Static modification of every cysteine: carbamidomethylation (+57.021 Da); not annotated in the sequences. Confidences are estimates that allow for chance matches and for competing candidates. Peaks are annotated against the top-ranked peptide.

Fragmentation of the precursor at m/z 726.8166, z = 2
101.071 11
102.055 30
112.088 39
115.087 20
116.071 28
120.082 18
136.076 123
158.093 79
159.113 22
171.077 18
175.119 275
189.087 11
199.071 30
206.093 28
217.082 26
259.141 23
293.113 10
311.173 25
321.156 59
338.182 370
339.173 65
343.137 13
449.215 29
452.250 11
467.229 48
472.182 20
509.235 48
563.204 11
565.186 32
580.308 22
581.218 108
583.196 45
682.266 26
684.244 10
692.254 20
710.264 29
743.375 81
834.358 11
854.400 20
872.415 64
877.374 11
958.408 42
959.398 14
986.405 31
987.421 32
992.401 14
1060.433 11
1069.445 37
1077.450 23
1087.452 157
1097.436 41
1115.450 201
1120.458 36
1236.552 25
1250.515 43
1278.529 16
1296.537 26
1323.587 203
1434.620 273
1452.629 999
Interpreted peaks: prec (1452.63); y2 (338.18); y1 (175.12); y10 (1323.59); b9 (1115.45); a9 (1087.45); imm(Y) (136.08); b5 (581.22); y5 (743.38); y1-NH3 (158.09); y6 (872.42); y2-NH3 (321.16); y3 (467.23); a10 (1250.52); a8 (958.41); b9-H2O (1097.44); imm(R-NH3) (112.09); y8-NH3 (1120.46); b8 (986.41); b2-H2O (199.07); a1 (102.06); b6 (710.26); y3-H2O (449.22); b2 (217.08); a6 (682.27); y9 (1236.55); y4 (580.31); b6-H2O (692.25); y6-H2O (854.40); b10 (1278.53); y7-NH3 (992.40); b5-H2O (563.20); imm(Q) (101.07); a2 (189.09); int. EY (293.11)
Best candidate: ESVQDEYIEYR with a sodium ion in place of a proton (+21.982 Da); the site is not settled
Match confidence: 0.90

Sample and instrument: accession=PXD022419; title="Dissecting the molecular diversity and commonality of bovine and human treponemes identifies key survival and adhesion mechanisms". The sample: material: cell pellet. Cleaved with trypsin. Tandem mass spectra were obtained on Q Exactive.